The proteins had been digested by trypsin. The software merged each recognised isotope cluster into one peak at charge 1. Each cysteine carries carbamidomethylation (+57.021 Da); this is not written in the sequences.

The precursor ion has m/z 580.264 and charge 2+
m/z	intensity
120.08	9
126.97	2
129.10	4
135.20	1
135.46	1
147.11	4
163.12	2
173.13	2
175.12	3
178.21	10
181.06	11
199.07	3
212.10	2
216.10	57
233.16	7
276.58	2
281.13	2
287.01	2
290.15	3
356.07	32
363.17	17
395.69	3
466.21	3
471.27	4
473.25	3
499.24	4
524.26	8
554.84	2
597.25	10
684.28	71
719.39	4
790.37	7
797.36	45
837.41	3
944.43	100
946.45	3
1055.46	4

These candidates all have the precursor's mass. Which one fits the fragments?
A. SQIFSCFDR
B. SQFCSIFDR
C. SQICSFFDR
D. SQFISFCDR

D

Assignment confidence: almost certain
Peak assignments:
ion	m/z
Imm-F	120.08
y1	175.12
b2-NH3	199.07
b2	216.10
y2	290.15
b3	363.17
y4	597.25
y5	684.28
y6	797.36
y7	944.43
y8-NH3	1055.46